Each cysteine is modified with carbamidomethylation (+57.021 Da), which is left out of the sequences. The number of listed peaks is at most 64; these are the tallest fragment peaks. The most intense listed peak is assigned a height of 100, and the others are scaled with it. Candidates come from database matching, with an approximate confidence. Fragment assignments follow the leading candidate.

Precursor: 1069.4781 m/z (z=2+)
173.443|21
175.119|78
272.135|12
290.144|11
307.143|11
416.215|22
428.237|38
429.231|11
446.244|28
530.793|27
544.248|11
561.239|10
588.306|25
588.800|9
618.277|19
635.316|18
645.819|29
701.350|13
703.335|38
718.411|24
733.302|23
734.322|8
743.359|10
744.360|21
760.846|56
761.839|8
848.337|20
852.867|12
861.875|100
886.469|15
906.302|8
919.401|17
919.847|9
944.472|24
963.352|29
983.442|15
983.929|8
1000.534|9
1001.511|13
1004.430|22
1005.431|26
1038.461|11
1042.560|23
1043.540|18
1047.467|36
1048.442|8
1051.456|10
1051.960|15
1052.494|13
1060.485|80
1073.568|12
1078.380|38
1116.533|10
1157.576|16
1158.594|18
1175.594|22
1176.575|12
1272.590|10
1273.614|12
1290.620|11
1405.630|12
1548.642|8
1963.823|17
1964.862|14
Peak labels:
y15++ 861.875
p-H2O++ 1060.485
y1 175.119
y13++ 760.846
y12++ 703.335
b10 1078.380
y3-H2O 428.237
y11++ 645.819
b9 963.352
y3 446.244
y9++ 530.793
y10++ 588.306
y8-NH3 944.472
b7 733.302
y9-H2O 1042.560
y10 1175.594
b4 416.215
y6-NH3 744.360
b8 848.337
b6 618.277
y9-NH3 1043.540
y10-NH3 1158.594
b18 1963.823
y16++ 919.401
y10-H2O 1157.576
y17++ 983.442
y15-H2O++ 852.867
y11-NH3 1273.614
y2-H2O 272.135
y12 1405.630
y4-NH3 544.248
y11 1290.620
y2 290.144
Sequence: TAKDSDDDDDVTVTVDRDR
Assignment confidence: 0.99
Elemental formula: C83H136N26O40; Calculated monoisotopic mass: 2136.9407 Da; Explained intensity: 69%; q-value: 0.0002; Order not fixed by the main ion series: T1-A2, S5-D6, V11-D16

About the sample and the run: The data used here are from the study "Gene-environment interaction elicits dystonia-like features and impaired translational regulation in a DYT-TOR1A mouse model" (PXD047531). Taxon: Mus musculus. Digest: trypsin. Instrument and fragmentation method: Orbitrap Fusion, HCD.